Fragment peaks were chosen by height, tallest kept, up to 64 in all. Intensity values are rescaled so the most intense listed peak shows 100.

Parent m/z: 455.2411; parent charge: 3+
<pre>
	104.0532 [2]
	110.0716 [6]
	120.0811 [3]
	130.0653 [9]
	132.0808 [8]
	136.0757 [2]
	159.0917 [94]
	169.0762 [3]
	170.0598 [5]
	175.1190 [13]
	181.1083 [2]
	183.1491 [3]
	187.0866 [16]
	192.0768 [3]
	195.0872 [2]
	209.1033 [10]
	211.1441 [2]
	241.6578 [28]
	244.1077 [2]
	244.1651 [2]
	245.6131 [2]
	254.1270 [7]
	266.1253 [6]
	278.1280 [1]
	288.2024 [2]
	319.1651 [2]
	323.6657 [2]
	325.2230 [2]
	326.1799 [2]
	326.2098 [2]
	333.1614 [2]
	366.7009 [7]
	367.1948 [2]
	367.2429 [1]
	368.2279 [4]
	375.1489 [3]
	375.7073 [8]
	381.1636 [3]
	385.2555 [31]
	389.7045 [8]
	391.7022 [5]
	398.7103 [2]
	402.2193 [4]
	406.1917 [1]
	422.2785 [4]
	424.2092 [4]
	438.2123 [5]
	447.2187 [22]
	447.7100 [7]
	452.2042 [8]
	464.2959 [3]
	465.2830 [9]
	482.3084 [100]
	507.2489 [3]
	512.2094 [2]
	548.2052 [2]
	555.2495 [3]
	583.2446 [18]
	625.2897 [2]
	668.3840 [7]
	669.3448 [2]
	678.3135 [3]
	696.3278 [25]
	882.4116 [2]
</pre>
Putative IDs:
* AHGWMLWPPIR - 65%
* AHGWMIWPPIR - 35%
I/L variants: identical fragment masses.
Assignments under the best match: 482.31 (y4); 159.09 (W immonium); 385.26 (y3); 241.66 (y4++); 696.33 (b6); 583.24 (b5); 175.12 (y1); 209.10 (b2); 465.28 (y4-NH3); 452.20 (b4); 668.38 (y5); 110.07 (H immonium); 266.13 (b3); 368.23 (y3-NH3); 424.21 (a4); 555.25 (a5); 375.15 (internal-GWM); 464.30 (y4-H2O); 183.15 (internal-PI-CO); 678.31 (b6-H2O); 195.09 (internal-HG); 882.41 (b7); 244.11 (internal-GW); 211.14 (internal-PI); 181.11 (a2); 512.21 (internal-HGWM); 288.20 (y2); 104.05 (M immonium); 367.24 (y3-H2O)

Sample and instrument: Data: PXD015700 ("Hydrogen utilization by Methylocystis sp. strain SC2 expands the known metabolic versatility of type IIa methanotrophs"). The origin of the sample is Methylocystis hydrogenophila. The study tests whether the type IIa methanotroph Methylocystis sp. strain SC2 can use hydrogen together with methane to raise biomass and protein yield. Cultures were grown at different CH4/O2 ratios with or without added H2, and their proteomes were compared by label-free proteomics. Sample details: strain: SC2; material: cells. The peptides come from proteins digested with trypsin. What were the spectra measured on? Q Exactive.